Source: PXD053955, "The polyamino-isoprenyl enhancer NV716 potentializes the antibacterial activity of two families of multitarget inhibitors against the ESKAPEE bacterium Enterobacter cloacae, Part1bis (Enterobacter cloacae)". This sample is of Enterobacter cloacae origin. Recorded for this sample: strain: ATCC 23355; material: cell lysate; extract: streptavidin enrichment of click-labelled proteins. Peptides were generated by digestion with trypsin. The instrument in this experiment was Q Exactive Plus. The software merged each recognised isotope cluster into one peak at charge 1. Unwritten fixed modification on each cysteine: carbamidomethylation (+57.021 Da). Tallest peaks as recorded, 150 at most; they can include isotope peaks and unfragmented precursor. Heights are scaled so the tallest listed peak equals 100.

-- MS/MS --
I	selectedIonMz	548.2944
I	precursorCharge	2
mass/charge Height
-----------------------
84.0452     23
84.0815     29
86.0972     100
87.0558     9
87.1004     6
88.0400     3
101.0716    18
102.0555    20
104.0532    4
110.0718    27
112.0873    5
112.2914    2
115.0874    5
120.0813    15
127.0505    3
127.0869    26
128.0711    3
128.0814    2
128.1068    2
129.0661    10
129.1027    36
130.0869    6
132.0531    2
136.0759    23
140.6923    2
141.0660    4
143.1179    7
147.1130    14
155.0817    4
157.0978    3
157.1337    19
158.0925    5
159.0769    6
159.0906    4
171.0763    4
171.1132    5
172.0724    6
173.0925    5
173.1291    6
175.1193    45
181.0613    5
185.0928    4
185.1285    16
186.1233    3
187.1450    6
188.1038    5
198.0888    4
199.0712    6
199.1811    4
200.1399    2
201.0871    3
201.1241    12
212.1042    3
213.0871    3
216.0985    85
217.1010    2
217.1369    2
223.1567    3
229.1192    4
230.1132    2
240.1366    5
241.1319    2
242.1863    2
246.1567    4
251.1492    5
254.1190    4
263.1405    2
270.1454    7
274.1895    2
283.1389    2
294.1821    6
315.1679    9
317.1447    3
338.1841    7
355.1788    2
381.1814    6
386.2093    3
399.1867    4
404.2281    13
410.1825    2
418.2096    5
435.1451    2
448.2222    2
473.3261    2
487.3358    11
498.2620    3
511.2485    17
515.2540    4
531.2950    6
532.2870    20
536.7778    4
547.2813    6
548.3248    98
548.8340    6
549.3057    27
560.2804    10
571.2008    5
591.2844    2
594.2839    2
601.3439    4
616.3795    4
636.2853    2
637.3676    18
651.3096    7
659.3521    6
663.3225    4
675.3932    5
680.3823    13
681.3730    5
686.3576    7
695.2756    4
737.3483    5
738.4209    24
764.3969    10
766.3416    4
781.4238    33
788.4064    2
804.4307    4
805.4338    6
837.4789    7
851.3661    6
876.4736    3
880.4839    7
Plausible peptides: {"TNVTGSAK[Carbamyl]FK": 0.85}
Modifications: carbamylation on K8; Calculated monoisotopic mass: 1094.5720 Da; Precursor error: +2.0 ppm; Bond coverage: 5 of 9; Stretches of unproven order: T1-N2, G5-K8
Explained peaks: 84.0815 immonium K-NH3, 87.0558 immonium N, 120.0813 immonium F, 129.1027 y1-H2O, 130.0869 y1-NH3, 147.1130 y1, 188.1038 a2, 198.0888 b2-H2O, 199.0712 b2-NH3, 216.0985 b2, 217.1010 b2 M+1, 294.1821 y2, 315.1679 b3, 317.1447 int(TGSA), 399.1867 b4-NH3, 680.3823 y6, 764.3969 y7-NH3, 781.4238 y7, 880.4839 y8